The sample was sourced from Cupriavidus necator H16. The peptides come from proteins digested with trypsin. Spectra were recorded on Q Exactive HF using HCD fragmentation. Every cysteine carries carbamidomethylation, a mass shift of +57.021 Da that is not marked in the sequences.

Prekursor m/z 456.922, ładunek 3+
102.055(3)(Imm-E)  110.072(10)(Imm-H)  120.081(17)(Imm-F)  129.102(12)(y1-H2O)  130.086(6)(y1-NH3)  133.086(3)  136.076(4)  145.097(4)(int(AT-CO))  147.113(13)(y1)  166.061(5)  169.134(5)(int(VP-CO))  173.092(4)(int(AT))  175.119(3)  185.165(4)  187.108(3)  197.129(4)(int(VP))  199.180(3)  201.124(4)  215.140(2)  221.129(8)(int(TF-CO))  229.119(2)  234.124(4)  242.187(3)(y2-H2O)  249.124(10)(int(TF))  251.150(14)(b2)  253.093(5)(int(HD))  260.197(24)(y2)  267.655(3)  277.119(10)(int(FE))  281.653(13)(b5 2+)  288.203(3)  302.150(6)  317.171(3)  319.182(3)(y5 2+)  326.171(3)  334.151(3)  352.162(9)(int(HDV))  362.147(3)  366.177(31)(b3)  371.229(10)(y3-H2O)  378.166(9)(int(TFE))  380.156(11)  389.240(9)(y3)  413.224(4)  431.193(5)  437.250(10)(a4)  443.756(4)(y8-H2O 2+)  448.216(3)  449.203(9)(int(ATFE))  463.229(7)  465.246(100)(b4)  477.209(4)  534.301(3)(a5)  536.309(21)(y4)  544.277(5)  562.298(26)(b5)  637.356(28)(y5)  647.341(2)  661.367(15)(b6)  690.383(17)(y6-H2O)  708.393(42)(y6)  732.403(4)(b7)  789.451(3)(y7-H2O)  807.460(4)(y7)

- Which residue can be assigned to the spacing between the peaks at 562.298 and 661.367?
  Gap: 99.069 | Match: valine (V) | Residue mass: 99.068

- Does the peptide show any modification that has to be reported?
  No reportable modification.

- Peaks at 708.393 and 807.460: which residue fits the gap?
  Gap: 99.067 | Match: valine (V) | Residue mass: 99.068

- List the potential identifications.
  IHDVPVATFELK [confident]

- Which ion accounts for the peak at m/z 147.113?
  m/z 147.113 is assigned as y1, that is, the last residue (K), charge 1+.

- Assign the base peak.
  m/z 465.246 is labelled b4, which refers to the first 4 residues (IHDV), charge 1+.

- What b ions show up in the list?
  b2, b3, b4, b5, b6 and b7.

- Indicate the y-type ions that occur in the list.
  y1, y2, y3, y4, y5, y6 and y7.